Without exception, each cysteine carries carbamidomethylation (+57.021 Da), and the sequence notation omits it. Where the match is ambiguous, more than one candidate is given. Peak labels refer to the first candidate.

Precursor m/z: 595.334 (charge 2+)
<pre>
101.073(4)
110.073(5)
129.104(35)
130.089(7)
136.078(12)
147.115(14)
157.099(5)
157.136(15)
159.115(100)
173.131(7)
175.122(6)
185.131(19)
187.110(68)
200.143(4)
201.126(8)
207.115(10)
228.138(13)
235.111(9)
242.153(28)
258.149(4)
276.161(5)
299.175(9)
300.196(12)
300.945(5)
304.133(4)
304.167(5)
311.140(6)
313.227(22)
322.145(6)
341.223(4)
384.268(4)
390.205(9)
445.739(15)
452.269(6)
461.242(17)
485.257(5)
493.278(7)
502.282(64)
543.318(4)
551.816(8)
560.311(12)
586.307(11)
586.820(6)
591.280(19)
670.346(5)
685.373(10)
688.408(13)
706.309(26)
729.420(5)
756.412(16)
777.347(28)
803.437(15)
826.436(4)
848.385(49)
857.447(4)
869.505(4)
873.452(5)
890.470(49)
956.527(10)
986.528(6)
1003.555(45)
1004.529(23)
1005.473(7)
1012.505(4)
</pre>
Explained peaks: 147.12 [y1 +K]; 276.16 [y2 +E]; 390.21 [y3 +N]; 461.24 [y4 +A]; 560.31 [y5 +V]; 688.41 [y6 +K]; 803.44 [y7 +D]; 890.47 [y8 +S]; 445.74 [y8++]; 1003.56 [y9 +L]; 502.28 [y9++]; 551.82 [y10++ +V]; 187.11 [b2 +SV]; 300.20 [b3 +L]; 729.42 [b7]; 129.10 [y1-H2O]; 130.09 [y1-NH3]; 258.15 [y2-H2O]; 873.45 [y8-NH3]; 986.53 [y9-NH3]; 493.28 [y9-H2O++]; 159.12 [a2]; 586.82 [precursor-NH3++]; 173.13 [internal-LS-CO]; 201.13 [internal-LS]
Shortlist:
1. SVLSDKVANEK (confidence 0.99)
Monoisotopic mass: 1188.6350 Da | Bond coverage: 10 of 10 | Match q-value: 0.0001 | Source protein: Large ribosomal subunit protein uL4 (rplD, A0A1D2KCZ3) | Location: 112-122 | Protein's organism: Brochothrix thermosphacta | Neutral mass: 1188.653 Da | Residues the ladder does not order: none
Probably mixed in: EAQSSTGIGEGVAM[Oxidation]PHAK, charge 3, m/z 595.96; its peaks: 452.27 [y4]; 670.35 [y6]; 826.44 [y8]; 1012.51 [y10]

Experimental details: Recorded for this sample: material: bacterial cells; medium: meat simulation medium; time: exponential growth phase. The peptides come from proteins digested with trypsin. Spectra were acquired by HCD fragmentation; the instrument was Q Exactive HF-X.